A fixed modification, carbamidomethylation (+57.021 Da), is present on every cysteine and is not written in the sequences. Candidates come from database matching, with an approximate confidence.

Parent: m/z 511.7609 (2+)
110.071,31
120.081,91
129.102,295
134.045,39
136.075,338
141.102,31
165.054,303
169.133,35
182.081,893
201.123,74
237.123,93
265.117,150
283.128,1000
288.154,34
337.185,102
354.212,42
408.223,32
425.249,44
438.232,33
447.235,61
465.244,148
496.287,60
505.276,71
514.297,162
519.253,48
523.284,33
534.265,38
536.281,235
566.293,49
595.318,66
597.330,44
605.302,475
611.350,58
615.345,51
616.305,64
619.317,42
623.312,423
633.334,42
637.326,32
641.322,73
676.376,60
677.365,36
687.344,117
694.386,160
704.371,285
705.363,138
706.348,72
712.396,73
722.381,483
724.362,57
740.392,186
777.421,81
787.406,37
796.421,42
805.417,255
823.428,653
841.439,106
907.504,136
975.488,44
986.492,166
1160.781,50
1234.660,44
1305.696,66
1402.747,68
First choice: EPKQASVTY
Chance of being right: 99%
Lower-ranked matches: n/a
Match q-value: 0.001
Source protein: Syndecan-3 (SDC3, O75056)
Observed mass: 1021.507 Da
What each peak is:
110.071,31 (unassigned)
120.081,91 (unassigned)
129.102,295 (unassigned)
134.045,39 (unassigned)
136.075,338 (imm. Y)
141.102,31 (unassigned)
165.054,303 (unassigned)
169.133,35 (unassigned)
182.081,893 (y1)
201.123,74 (int(VT))
237.123,93 (unassigned)
265.117,150 (y2-H2O)
283.128,1000 (y2)
288.154,34 (int(SVT))
337.185,102 (b3-H2O)
354.212,42 (int(PKQ))
408.223,32 (unassigned)
425.249,44 (int(PKQA))
438.232,33 (y8-H2O²⁺)
447.235,61 (y8²⁺)
465.244,148 (b4-H2O)
496.287,60 (unassigned)
505.276,71 (unassigned)
514.297,162 (unassigned)
519.253,48 (unassigned)
523.284,33 (unassigned)
534.265,38 (unassigned)
536.281,235 (b5-H2O)
566.293,49 (unassigned)
595.318,66 (unassigned)
597.330,44 (unassigned)
605.302,475 (unassigned)
611.350,58 (int(PKQASV))
615.345,51 (unassigned)
616.305,64 (unassigned)
619.317,42 (unassigned)
623.312,423 (b6-H2O)
633.334,42 (unassigned)
637.326,32 (unassigned)
641.322,73 (b6)
676.376,60 (unassigned)
677.365,36 (unassigned)
687.344,117 (unassigned)
694.386,160 (unassigned)
704.371,285 (unassigned)
705.363,138 (unassigned)
706.348,72 (unassigned)
712.396,73 (a7)
722.381,483 (b7-H2O)
724.362,57 (unassigned)
740.392,186 (b7)
777.421,81 (unassigned)
787.406,37 (unassigned)
796.421,42 (y7)
805.417,255 (unassigned)
823.428,653 (b8-H2O)
841.439,106 (b8)
907.504,136 (unassigned)
975.488,44 (unassigned)
986.492,166 (unassigned)
1160.781,50 (unassigned)
1234.660,44 (unassigned)
1305.696,66 (unassigned)
1402.747,68 (unassigned)

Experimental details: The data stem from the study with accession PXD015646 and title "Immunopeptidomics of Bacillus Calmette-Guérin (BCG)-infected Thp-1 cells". Conditions of this sample: organism: Homo sapiens infected with Mycobacterium bovis BCG; strain: THP-1; material: macrophage-like cells (PMA-differentiated); treatment: infection with BCG-GFP; extract: HLA class I-bound peptides (W6/32 immunoprecipitation); fraction: pooled odd HPLC fractions. Was there a digestion step? No, the peptides were measured without protease treatment. The mass spectrometer was Orbitrap Fusion Lumos.